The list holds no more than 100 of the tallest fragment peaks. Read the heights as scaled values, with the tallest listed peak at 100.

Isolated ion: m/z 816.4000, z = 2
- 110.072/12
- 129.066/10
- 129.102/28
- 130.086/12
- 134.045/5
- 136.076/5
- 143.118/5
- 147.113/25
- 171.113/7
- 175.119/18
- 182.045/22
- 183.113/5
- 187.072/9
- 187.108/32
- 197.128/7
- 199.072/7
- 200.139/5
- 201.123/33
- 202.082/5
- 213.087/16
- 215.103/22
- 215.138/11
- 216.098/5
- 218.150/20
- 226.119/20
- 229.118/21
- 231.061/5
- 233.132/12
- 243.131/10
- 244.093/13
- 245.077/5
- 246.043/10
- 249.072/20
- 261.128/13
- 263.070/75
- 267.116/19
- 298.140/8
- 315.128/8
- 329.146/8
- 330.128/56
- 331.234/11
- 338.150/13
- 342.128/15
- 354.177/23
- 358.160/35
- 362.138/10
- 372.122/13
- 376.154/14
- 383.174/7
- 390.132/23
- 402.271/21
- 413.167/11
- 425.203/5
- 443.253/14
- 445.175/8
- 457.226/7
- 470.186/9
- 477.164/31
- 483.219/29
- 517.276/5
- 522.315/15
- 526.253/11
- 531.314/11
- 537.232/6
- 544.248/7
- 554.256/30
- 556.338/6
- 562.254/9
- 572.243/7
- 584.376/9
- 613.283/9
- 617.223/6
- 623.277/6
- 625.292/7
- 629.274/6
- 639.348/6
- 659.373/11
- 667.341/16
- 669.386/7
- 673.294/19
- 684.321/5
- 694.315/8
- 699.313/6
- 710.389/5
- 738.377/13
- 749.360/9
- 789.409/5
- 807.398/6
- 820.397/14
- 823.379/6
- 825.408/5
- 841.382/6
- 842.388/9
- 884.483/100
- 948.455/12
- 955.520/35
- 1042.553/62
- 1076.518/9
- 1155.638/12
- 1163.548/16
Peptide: DVDM(ox)LSAPQQEALAK
Certainty: secure
Molecular formula: C68H114N18O26S
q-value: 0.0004
Matched peaks: y1 +K at 147.113; y2 +A at 218.150; y3 +L at 331.234; y4 +A at 402.271; y5 +E at 531.314; y6 +Q at 659.373; y8 +PQ at 884.483; y9 +A at 955.520; y10 +S at 1042.553; y11 +L at 1155.638; b2 +DV at 215.103; b3 +D at 330.128; b4 +M(ox) at 477.164; y1-H2O at 129.102; y1-NH3 at 130.086; y2-H2O at 200.139; y2-NH3 at 201.123; b4-CH4SO at 413.167; b5-CH4SO at 526.253; b5-H2O at 572.243; b6-CH4SO at 613.283; b7-CH4SO at 684.321; a2 at 187.108; precursor-H2O²⁺ at 807.398; internal QEA at 329.146; internal PQQ at 354.177; internal VDM(ox) at 362.138; internal DM(ox)L at 376.154; internal PQQE at 483.219; internal PQQEA at 554.256; internal PQQEAL at 667.341

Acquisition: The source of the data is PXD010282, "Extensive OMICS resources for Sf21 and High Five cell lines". Species listed for the study: Spodoptera frugiperda and Trichoplusia ni. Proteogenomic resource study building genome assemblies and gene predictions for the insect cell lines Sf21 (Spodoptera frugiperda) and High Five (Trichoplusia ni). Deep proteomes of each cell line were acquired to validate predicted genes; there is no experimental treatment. Recorded for this sample: strain: Sf21; material: cells; extract: tryptic peptides, high pH reversed-phase prefractionated; method: MaxQuant Andromeda peak list, HCD FTMS. The protein sample was treated with trypsin for digestion. These are deconvoluted peaks, so an ion of higher charge, the precursor included, can appear at its 1+ m/z.